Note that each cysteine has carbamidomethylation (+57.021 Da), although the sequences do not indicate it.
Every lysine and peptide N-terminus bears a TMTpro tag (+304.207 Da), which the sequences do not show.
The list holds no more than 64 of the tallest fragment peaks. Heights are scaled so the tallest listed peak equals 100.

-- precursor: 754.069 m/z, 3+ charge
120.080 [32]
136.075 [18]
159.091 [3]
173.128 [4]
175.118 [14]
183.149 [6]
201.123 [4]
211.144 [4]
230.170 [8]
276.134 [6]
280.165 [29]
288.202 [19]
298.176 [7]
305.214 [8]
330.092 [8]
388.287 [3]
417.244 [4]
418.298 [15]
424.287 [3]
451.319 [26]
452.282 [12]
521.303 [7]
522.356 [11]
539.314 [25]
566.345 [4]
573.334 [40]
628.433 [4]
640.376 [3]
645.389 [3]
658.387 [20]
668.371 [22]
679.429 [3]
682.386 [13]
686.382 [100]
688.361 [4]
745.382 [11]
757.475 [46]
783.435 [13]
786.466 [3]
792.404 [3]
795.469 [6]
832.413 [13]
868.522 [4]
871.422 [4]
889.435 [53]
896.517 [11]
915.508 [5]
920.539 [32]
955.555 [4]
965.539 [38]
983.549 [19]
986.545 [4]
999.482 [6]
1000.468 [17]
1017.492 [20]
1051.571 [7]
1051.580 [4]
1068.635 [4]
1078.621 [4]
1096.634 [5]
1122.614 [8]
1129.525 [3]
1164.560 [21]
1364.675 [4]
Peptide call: FSFPLSLFQGSGDGVEIR [0.99]
Molecular formula: C98[13C]7H159N23[15N]2O30
Cleavages seen: 16 of 17
Source protein: Translation initiation factor eIF2B subunit epsilon (Eif2b5, Q8CHW4)
Taxon: Mus musculus
Neutral mass: 2259.185 Da
Stretches of unproven order: G14-V15
Peak labels: b3 (686.382), y9 (889.435), y5 (573.334), b6-H2O (965.539), immonium F (120.080), int PLS-H2O (280.165), b2 (539.314), b3-H2O (668.371), y11 (1164.560), a3 (658.387), y10 (1017.492), y2 (288.202), b6 (983.549), y10-NH3 (1000.468), y1 (175.118), b4 (783.435), y8 (832.413), b1 (452.282), y7 (745.382), b5 (896.517), cleaved tag (305.214), b2-H2O (521.303), int PLS (298.176), int PL-CO (183.149), int FQ (276.134), y10-H2O (999.482), b7 (1096.634), a7 (1068.635), y13 (1364.675), y3 (417.244), b7-H2O (1078.621), a6 (955.555), y9-H2O (871.422), int PL (211.144), int LS (201.123), a5 (868.522), int LS-CO (173.128), y6 (688.361), a1 (424.287)

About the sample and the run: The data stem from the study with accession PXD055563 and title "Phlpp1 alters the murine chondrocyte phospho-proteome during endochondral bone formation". Origin (species): Mus musculus. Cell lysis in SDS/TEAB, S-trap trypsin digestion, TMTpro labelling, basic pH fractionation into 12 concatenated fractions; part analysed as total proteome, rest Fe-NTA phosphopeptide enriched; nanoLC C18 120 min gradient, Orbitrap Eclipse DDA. Conditions of this sample: material: chondrocytes; extract: total protein (unenriched); fraction: 10. Proteins were proteolysed with trypsin.